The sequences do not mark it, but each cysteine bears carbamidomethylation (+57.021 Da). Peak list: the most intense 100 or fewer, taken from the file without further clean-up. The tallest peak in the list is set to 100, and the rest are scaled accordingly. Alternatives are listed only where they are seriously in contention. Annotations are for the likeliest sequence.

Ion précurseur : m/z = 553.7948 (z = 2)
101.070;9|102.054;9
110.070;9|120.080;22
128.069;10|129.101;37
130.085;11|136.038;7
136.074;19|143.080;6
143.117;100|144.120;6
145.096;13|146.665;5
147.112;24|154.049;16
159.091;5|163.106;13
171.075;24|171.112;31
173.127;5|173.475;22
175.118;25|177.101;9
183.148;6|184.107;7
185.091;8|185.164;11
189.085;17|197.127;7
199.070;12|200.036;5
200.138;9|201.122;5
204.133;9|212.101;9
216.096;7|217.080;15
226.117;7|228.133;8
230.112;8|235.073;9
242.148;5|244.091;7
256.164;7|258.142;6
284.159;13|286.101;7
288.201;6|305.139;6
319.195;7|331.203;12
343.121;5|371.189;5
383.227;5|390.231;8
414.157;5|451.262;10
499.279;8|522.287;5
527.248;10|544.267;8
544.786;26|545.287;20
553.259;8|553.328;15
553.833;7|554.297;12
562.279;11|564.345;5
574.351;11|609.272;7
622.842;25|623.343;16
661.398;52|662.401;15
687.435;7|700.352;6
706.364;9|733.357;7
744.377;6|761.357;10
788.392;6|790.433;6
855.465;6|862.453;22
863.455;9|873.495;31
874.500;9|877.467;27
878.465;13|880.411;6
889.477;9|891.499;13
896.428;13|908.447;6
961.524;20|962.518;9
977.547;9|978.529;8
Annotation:
y1 +R 175.118
y2 +I 288.201
y3 +Y 451.262
y4 +I 564.345
y5 +P 661.398
y5 2+ 331.203
y6 +E 790.433
y7 +S 877.467
b2 +QT 230.112
b2-H2O 212.101
a1 101.070
p-H2O 2+ 544.786
immonium E 102.054
immonium Y 136.074
p-H2O 2+ isotope 545.287
y5 isotope 662.401
y7 isotope 878.465
Possible identities:
* QTSEPIYIR, confident
Chemical formula: C49H79N13O16; Theoretical neutral mass: 1105.5768 Da; Explained intensity: 22%; Backbone bonds with an ion: 7 of 8; Observed mass: 1105.575 Da
Probable second peptide in the scan: SM(+15.99)GEIAALTAK [z=2] - y1 147.112, b2 235.073, y3 319.195, y6 574.351, y7 687.435, y9 873.495

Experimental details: Material from Labeo rohita was analysed. Sample details: material: intestine tissue; treatment: vehicle (PBS injection); time: 48 hours post infection. The protein sample was treated with trypsin for digestion. Data were collected with HCD fragmentation on Orbitrap Fusion.